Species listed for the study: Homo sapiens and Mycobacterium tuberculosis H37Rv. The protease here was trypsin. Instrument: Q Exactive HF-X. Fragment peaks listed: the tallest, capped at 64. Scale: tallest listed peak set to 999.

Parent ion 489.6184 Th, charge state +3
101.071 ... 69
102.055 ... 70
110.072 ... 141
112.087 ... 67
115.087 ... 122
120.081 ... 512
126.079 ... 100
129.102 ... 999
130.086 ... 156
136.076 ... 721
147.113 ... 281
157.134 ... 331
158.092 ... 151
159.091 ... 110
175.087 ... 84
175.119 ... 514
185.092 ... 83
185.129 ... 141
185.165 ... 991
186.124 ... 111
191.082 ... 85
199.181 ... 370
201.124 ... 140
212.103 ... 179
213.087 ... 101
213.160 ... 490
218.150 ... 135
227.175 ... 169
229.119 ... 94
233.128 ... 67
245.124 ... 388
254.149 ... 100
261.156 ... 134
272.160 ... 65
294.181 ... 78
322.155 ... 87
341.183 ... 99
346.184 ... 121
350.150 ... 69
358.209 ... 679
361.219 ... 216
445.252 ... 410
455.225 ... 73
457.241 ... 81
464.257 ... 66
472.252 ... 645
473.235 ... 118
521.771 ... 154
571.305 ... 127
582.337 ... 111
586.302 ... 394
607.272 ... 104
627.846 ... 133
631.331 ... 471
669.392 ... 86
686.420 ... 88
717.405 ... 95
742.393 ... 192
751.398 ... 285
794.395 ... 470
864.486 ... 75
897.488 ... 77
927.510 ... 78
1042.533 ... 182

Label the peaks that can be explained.
129.102  y1-H2O
130.086  y1-NH3
147.113  y1
185.165  a2
213.160  b2
254.149  int(GVP)
261.156  y2
341.183  y3-NH3
358.209  y3
464.257  y9^2
521.771  y10^2
571.305  y11^2
586.302  y5
627.846  y12^2
742.393  y7
927.510  y9
1042.533  y10

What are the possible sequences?
VLLVDGKGVPMPNK [confident, 99%]

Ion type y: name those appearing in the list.
y1, y2, y3, y5, y7, y9, y10, y11 and y12.

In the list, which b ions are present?
b2.